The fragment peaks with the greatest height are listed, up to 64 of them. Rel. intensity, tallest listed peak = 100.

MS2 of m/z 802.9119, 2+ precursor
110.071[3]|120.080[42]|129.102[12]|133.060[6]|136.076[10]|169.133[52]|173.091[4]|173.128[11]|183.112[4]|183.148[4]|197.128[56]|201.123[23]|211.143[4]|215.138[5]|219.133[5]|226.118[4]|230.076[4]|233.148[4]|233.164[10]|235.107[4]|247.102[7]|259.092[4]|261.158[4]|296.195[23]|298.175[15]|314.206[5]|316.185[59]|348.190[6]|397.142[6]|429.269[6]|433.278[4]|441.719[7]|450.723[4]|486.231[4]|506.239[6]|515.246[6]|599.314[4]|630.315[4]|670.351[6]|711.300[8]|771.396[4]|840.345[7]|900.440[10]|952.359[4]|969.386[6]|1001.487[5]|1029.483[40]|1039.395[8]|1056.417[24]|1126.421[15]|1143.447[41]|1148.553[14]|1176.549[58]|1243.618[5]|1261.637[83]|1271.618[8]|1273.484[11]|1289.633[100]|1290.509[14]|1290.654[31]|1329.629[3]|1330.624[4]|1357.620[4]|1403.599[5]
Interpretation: ERAELATEEFLPVT
Assignment confidence: very strong
Could also be: n/a
PTMs: none; Chemical formula: C71H113N17O25; Mass error: -0.1 ppm; Matched intensity: 68%; Cleavages seen: 9 of 13; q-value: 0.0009; Protein: 26S proteasome non-ATPase regulatory subunit 2 (PSMD2, Q13200); Location: 878-891; Stretches of unproven order: E1-E4, V13-T14
Assigned peaks: 120.080 -> imm F; 169.133 -> int PV-CO; 173.091 -> int AT; 183.148 -> int LP-CO; 197.128 -> int PV; 201.123 -> y(2)-H2O; 211.143 -> int LP; 219.133 -> y(2); 233.164 -> int FL-CO; 259.092 -> int EE; 261.158 -> int FL; 298.175 -> y(3)-H2O; 316.185 -> y(3); 429.269 -> y(4); 441.719 -> b(8)-H2O++; 450.723 -> b(8)++; 486.231 -> b(4); 506.239 -> b(9)-H2O++; 515.246 -> b(9)++; 599.314 -> b(5); 670.351 -> b(6); 771.396 -> b(7); 900.440 -> b(8); 1001.487 -> a(9); 1029.483 -> b(9); 1148.553 -> a(10); 1176.549 -> b(10); 1261.637 -> a(11); 1271.618 -> b(11)-H2O; 1289.633 -> b(11)

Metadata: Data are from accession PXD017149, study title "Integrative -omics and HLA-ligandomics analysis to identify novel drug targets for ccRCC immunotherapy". This sample is of Homo sapiens origin. Sample conditions: material: tumor tissue; clinical group: clear cell renal cell carcinoma; extract: HLA class II peptides (Tü39 and L243 immunoprecipitation). There was no protease digestion in this experiment. Instrument = LTQ Orbitrap; fragmentation = HCD.